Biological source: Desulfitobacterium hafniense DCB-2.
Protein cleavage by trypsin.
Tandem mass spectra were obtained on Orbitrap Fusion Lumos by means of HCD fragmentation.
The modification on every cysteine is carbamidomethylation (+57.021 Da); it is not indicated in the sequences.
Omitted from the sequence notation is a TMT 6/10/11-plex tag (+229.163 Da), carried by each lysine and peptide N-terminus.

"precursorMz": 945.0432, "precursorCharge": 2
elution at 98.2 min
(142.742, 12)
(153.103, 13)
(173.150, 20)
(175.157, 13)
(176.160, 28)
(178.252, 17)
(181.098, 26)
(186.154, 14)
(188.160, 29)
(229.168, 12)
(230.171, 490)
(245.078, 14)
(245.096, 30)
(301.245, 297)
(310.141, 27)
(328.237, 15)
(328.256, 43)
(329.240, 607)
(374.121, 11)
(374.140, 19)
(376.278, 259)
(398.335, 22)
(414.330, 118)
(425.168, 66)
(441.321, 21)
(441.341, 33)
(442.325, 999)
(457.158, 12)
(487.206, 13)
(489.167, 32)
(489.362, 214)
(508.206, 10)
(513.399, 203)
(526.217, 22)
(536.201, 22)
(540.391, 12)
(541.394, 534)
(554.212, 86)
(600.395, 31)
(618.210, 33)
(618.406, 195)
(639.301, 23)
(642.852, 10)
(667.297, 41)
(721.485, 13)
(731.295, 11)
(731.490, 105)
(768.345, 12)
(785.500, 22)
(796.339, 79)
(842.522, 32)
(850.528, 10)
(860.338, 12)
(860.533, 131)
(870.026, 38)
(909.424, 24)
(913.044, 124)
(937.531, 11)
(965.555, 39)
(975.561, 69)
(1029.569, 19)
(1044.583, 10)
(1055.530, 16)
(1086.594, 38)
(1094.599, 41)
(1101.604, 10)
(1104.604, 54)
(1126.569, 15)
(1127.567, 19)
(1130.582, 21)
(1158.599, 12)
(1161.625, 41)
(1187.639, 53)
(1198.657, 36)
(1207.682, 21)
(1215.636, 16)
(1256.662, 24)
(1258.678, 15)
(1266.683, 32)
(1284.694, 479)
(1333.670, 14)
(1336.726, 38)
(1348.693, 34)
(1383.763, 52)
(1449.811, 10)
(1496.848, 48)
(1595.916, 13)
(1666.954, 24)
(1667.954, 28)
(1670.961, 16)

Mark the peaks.
230.17 -> tag ion, 245.08 -> internal ED, 245.10 -> internal PM(ox), 301.25 -> a1, 329.24 -> b1, 374.12 -> internal EDE, 374.14 -> internal PM(ox)E, 376.28 -> y1, 414.33 -> a2, 442.33 -> b2, 487.21 -> internal EDEI, 489.17 -> internal PM(ox)ED, 489.36 -> y2, 513.40 -> a3, 541.39 -> b3, 600.40 -> y3-H2O, 618.21 -> internal PM(ox)EDE, 618.41 -> y3, 721.49 -> b5-CH4SO, 731.30 -> internal PM(ox)EDEI, 731.49 -> y4, 842.52 -> y5-H2O, 850.53 -> b6-CH4SO, 860.53 -> y5, 913.04 -> precursor-CH4SO^2+, 965.56 -> b7-CH4SO, 975.56 -> y6, 1086.59 -> y7-H2O, 1094.60 -> b8-CH4SO, 1104.60 -> y7, 1158.60 -> b8, 1187.64 -> y8-CH4SO, 1207.68 -> b9-CH4SO, 1284.69 -> y9-CH4SO, 1336.73 -> b10-CH4SO, 1348.69 -> y9, 1383.76 -> y10-CH4SO, 1449.81 -> b11-CH4SO, 1496.85 -> y11-CH4SO

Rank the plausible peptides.
VLVPM(ox)EDEIEIK (0.99)

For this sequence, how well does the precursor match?
The calculated m/z is 945.0389, so the error is +4.5 ppm.